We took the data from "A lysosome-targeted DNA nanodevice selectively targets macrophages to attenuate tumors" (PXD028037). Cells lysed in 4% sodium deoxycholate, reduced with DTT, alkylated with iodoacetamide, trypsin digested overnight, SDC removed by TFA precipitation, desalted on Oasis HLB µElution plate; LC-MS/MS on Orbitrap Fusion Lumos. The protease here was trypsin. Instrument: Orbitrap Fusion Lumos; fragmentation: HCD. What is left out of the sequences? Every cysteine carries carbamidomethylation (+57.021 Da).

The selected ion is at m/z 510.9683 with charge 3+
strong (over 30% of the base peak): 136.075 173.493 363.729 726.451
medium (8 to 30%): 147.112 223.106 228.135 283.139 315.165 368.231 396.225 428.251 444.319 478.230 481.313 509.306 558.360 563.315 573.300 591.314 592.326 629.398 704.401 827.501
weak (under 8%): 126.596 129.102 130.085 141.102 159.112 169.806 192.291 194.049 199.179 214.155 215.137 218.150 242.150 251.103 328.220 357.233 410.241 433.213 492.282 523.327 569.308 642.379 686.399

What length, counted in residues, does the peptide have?
Peptide length = 14 residues.

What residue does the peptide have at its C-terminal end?
Lysine (K)

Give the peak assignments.
147.112: y1
218.150: y2
444.319: y4
558.360: y5
629.398: y6
726.451: y7
363.729: y7++
827.501: y8
251.103: b2
478.230: b4
591.314: b5
704.401: b6
129.102: y1-H2O
130.085: y1-NH3
573.300: b5-H2O
223.106: a2
563.315: a5
214.155: int(QL-CO)
215.137: int(LT)
228.135: int(VQ)
242.150: int(QL)
283.139: int(PAN)
315.165: int(SVQ)
328.220: int(LLT)
396.225: int(PANL)
428.251: int(SVQL)
509.306: int(PANLL)
136.075: Imm-Y

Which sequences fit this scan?
- YSVQLLTPANLLAK, probability 0.99

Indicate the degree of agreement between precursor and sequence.
The deviation from the calculated m/z of 510.9679 is +0.9 ppm.